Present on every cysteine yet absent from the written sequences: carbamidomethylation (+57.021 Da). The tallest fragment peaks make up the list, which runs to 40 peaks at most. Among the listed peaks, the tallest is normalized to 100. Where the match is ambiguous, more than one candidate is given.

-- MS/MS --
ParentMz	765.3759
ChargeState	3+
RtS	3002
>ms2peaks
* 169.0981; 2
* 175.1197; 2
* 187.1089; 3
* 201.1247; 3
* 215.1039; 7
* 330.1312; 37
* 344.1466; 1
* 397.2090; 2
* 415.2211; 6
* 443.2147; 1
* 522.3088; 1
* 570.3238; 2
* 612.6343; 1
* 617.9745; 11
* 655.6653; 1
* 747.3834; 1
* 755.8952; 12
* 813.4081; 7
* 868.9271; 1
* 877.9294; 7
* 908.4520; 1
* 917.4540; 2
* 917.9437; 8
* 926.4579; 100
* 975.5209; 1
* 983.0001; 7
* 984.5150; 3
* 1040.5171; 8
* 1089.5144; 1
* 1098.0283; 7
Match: VDDLPEDNQERFNSLFSLR
Est. probability: 99%
Close rivals: nothing close
Modifications: none
Elemental formula: C99H152N28O35
Monoisotopic mass: 2293.0975 Da
Intensity explained: 91%
From protein: Sister chromatid cohesion protein DCC1 (DSCC1, Q9BVC3)
Protein positions: 327-345
Species: Homo sapiens
Residues the ladder does not order: N8-E10, R11-L15, F16-L18
Interpreted peaks: 926.4579 = y15++ | 330.1312 = b3 | 755.8952 = y12++ | 1040.5171 = y17++ | 917.9437 = y15-NH3++ | 813.4081 = y13++ | 983.0001 = y16++ | 215.1039 = b2 | 1098.0283 = y18++ | 877.9294 = y14++ | 415.2211 = a4 | 187.1089 = a2 | 201.1247 = internal-SL | 175.1197 = y1 | 917.4540 = y15-H2O++ | 570.3238 = y9++ | 443.2147 = b4 | 747.3834 = y12-NH3++ | 344.1466 = internal-DDL | 655.6653 = y16+++ | 522.3088 = y4 | 1089.5144 = y18-NH3++ | 868.9271 = y14-H2O++

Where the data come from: The sample originates from Homo sapiens. Proteins were cut into peptides with trypsin. Fragmentation used: HCD.